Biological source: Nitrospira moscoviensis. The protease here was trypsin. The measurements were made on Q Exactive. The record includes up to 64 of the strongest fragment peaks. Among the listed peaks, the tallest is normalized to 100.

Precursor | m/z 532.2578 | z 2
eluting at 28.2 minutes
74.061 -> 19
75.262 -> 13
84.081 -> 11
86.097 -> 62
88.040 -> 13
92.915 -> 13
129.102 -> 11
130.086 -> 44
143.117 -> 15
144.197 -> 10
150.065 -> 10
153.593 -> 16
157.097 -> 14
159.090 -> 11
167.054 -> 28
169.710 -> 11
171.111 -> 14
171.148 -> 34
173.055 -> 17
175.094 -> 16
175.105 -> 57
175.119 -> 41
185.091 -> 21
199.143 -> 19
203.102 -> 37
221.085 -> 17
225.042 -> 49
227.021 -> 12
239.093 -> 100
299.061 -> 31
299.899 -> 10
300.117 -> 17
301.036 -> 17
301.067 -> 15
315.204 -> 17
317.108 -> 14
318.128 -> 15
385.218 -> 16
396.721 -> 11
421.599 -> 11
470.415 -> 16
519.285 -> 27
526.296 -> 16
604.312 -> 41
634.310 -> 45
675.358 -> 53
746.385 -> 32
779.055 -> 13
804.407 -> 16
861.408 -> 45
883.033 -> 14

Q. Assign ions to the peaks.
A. y1 +R (175.119) | y5 (604.312) | y6 +A (675.358) | y7 +A (746.385) | y8 +D (861.408) | b2 +TT (203.102) | b3 +D (318.128) | b2-H2O (185.091) | b3-H2O (300.117) | a1 (74.061) | a2 (175.105) | imm(D) (88.040) | imm(W) (159.090)

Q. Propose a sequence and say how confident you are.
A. TTDAAAAWTR [0.99]

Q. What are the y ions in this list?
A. y1, y5, y6, y7 and y8.